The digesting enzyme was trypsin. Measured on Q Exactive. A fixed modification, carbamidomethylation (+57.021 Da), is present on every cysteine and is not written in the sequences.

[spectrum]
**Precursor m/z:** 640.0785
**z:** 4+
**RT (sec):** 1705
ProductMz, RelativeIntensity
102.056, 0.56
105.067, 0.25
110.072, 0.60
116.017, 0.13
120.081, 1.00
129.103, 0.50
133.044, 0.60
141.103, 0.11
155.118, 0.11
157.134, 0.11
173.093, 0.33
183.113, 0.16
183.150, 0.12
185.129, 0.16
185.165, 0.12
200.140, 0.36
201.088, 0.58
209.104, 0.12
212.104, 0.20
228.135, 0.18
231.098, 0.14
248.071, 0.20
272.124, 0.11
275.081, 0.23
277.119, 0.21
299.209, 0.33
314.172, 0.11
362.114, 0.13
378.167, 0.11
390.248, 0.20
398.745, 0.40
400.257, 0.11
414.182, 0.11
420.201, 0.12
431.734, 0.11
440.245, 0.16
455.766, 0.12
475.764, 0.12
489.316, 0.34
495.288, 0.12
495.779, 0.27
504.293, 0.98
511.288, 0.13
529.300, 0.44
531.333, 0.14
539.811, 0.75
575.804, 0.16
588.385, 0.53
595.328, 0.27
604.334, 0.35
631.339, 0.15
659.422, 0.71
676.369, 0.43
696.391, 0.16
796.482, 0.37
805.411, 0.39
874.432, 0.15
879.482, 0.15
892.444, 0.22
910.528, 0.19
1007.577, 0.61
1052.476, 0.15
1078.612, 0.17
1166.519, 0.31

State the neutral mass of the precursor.
Neutral mass = 4 × (m/z − 1.00728) = 2556.285 Da.

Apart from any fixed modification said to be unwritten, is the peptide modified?
The answer is no.

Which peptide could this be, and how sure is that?
1. KAVTEFESCNLAEAPNHAVVSRK (99%)

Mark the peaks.
102.06 = immonium E; 110.07 = immonium H; 120.08 = immonium F; 129.10 = y1-H2O; 133.04 = immonium C(cam); 141.10 = b3-H2O++; 157.13 = LA-CO internal; 173.09 = AE-CO internal; 183.11 = b2-NH3; 185.13 = LA internal; 200.14 = b2; 201.09 = AE internal; 209.10 = HA internal; 212.10 = PN internal; 228.14 = NL internal; 231.10 = TE internal; 248.07 = SC internal; 272.12 = AEA internal; 275.08 = CN internal; 277.12 = EF internal; 299.21 = b3; 314.17 = LAE internal; 362.11 = SCN internal; 378.17 = TEF internal; 390.25 = y3; 398.75 = y7++; 400.26 = b4; 420.20 = APNH internal; 455.77 = y8++; 489.32 = y4; 495.29 = y9-H2O++; 495.78 = y9-NH3++; 504.29 = y9++; 511.29 = b5-H2O; 529.30 = b5; 539.81 = y10++; 588.39 = y5; 595.33 = y11-H2O++; 604.33 = y11++; 631.34 = y12-NH3++; 659.42 = y6; 676.37 = b6; 696.39 = y13++; 796.48 = y7; 805.41 = b7; 874.43 = b8-H2O; 892.44 = b8; 910.53 = y8; 1007.58 = y9; 1052.48 = b9; 1078.61 = y10; 1166.52 = b10

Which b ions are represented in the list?
b2, b3, b4, b5, b6, b7, b8, b9 and b10.

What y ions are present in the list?
y3, y4, y5, y6, y7, y8, y9, y10, y11 and y13.

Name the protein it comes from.
Transferrin (O97973), residues 25 to 47; the same sequence is also encoded elsewhere (other genes: 1).

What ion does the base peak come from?
The peak at m/z 120.081 is assigned to immonium F, which represents the immonium ion of phenylalanine.